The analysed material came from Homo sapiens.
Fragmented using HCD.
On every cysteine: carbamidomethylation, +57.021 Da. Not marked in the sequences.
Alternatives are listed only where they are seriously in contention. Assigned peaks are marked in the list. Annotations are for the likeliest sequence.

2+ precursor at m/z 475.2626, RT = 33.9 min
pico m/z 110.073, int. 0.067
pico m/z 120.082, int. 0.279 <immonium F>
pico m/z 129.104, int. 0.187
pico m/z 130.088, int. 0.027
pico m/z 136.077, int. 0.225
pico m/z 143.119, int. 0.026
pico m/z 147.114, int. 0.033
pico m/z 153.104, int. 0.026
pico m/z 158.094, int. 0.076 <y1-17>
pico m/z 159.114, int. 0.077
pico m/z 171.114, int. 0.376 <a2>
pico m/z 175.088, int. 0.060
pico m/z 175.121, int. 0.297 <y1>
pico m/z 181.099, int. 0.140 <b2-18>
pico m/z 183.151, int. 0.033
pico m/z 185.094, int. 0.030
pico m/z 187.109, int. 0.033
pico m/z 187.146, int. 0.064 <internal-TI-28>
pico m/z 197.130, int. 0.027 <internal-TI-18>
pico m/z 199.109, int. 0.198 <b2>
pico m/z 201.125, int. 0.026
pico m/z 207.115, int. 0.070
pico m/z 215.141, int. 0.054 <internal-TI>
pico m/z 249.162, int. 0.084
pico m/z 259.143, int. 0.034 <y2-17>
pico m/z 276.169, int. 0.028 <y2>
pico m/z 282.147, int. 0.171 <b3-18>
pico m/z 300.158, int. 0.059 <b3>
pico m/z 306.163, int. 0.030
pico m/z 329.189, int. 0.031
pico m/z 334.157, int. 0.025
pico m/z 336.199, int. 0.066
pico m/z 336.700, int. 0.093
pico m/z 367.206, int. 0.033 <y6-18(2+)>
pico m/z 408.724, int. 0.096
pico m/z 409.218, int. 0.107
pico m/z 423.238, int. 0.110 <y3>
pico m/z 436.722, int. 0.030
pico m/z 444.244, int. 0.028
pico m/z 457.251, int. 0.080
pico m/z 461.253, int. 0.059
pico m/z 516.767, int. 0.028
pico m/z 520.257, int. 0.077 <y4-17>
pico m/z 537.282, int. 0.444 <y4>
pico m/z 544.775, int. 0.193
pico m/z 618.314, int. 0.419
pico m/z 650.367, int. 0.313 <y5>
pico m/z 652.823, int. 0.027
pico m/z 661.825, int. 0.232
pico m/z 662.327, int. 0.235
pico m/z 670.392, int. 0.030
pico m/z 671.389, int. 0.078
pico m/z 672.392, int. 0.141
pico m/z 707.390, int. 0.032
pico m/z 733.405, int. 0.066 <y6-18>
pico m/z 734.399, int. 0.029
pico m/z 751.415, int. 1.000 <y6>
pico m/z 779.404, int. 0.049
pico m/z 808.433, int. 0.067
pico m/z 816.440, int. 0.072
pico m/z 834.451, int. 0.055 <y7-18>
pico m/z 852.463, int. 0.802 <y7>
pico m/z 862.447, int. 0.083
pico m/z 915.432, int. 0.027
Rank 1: PTTINFTR
P(correct): 0.99
Formula: C42H68N12O13
Explained intensity: 58%
Bond coverage: 7 of 7
Protein match: Melanoma-associated antigen 1 (MAGEA1, P43355)
Protein positions: 65-72
Protein's organism: Homo sapiens
Precursor neutral mass: 948.511 Da